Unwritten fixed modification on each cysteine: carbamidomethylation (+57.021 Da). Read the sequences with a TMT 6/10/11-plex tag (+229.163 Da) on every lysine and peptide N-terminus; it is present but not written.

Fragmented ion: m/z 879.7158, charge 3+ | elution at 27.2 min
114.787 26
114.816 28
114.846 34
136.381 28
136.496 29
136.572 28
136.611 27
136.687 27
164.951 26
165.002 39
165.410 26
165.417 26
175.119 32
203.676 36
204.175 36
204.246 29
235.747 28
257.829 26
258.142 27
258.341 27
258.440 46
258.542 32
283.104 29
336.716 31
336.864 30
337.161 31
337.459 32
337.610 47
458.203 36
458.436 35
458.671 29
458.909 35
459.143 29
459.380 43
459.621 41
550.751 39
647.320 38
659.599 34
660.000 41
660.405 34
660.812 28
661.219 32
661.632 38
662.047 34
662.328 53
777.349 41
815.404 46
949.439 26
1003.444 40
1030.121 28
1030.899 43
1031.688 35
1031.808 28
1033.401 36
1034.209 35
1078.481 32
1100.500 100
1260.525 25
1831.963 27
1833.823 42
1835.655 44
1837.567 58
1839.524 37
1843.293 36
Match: QSSDSGSAENGQCPPEDSSAGANR - 0.90
PTMs: only the fixed ones
Elemental formula: C98[13C]4H162N33[15N]O46S
Precursor mass error: +1.8 ppm
Explained intensity: 20%
Cleavages seen: 9 of 23
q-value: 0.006
Protein's organism: Mus musculus
Observed mass: 2636.126 Da
Fragment matches: 136.57 [y2-NH3++]; 175.12 [y1]; 550.75 [y11++]; 647.32 [b4]; 662.33 [y7]; 777.35 [y8]; 949.44 [b8]; 1003.44 [y10]; 1078.48 [b9]; 1100.50 [y11]; 1260.53 [y12]

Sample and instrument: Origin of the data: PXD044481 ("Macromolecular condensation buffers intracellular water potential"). The sample was prepared from Mus musculus. The sample: material: primary lung fibroblasts; tmt channels: control, hypoosmotic, hyperosmotic, low temperature, high temperature (duplicates) mixed in one run. The digesting enzyme was trypsin. Fragmentation by HCD; spectra measured on Q Exactive.